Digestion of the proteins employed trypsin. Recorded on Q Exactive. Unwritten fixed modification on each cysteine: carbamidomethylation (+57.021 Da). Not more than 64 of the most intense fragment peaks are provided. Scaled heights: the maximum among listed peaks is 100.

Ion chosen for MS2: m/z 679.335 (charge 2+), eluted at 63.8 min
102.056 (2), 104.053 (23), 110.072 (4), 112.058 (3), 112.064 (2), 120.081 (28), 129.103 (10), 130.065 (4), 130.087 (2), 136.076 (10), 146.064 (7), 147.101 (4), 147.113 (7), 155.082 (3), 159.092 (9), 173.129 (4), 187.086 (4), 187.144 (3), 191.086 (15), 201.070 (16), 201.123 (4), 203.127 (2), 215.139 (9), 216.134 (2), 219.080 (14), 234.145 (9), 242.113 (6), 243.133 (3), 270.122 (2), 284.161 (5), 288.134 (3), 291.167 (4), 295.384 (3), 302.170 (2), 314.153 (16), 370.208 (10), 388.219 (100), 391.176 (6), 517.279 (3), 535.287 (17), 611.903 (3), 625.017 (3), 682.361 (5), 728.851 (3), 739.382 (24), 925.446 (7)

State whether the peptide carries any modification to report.
No modification to report.

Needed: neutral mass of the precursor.
The calculation (m/z − 1.00728) × 2 returns 1356.655 Da.

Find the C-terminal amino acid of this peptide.
K, that is, lysine.

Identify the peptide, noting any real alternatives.
MSLTWGFFPGSK (high, 99%)

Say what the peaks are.
104.053 = immonium M | 120.081 = immonium F | 129.103 = y1-H2O | 130.087 = y1-NH3 | 147.113 = y1 | 155.082 = int(PG) | 159.092 = immonium W | 173.129 = int(SL-CO) | 187.144 = int(LT-CO) | 191.086 = a2 | 201.070 = b2-H2O | 201.123 = int(SL) | 215.139 = int(LT) | 216.134 = y2-H2O | 219.080 = b2 | 234.145 = y2 | 242.113 = int(PGS) | 270.122 = int(TW-H2O) | 284.161 = int(SLT-H2O) | 288.134 = int(TW) | 291.167 = y3 | 302.170 = int(SLT) | 314.153 = b3-H2O | 370.208 = y4-H2O | 388.219 = y4 | 391.176 = int(WGF) | 517.279 = y5-H2O | 535.287 = y5 | 682.361 = y6 | 739.382 = y7

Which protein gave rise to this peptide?
Lipoprotein (TPE_1998, S5ZPC3, Treponema pedis), residues 220 to 231.

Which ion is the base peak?
The peak at m/z 388.219 is the ion y4, which here means the last 4 residues (PGSK), charge 1+.

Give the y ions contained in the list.
y1, y2, y3, y4, y5, y6 and y7.